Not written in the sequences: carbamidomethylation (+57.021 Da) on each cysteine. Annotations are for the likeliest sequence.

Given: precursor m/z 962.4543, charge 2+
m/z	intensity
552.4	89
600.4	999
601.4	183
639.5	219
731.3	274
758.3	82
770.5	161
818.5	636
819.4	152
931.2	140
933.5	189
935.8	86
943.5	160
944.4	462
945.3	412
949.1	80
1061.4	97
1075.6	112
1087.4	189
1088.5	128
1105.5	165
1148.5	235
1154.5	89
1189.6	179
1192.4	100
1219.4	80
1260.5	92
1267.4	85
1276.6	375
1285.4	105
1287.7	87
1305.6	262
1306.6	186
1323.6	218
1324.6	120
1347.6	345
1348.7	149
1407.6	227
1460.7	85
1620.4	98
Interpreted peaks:
552.4 y5
639.5 y6
770.5 y7
933.5 y8
1061.4 y9
1148.5 y10
1219.4 y11
1276.6 y12
1407.6 y13
1154.5 b11
1285.4 b12
758.3 b8-H2O
Best match: TNSTIMGASQYMSSNGLR[Label:13C(6)] (almost certain)
Matched intensity: 24% | Bonds covered: 9 of 17 | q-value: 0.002 | Source protein: Negative growth regulatory protein NGR1 (NGR1, P32831) | Species: Saccharomyces cerevisiae | Order not fixed by the main ion series: T1-I5, S14-R18

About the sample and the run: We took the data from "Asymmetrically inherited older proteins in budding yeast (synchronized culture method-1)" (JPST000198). In terms of species, the sample is from Saccharomyces cerevisiae. Recorded for this sample: material: daughter cells; treatment: alpha-factor synchronization; time: one cell cycle after G1 release; fraction: fraction 21. Enzyme: trypsin. MS instrument: LTQ Orbitrap. Fragment tolerance: 0.5 m/z.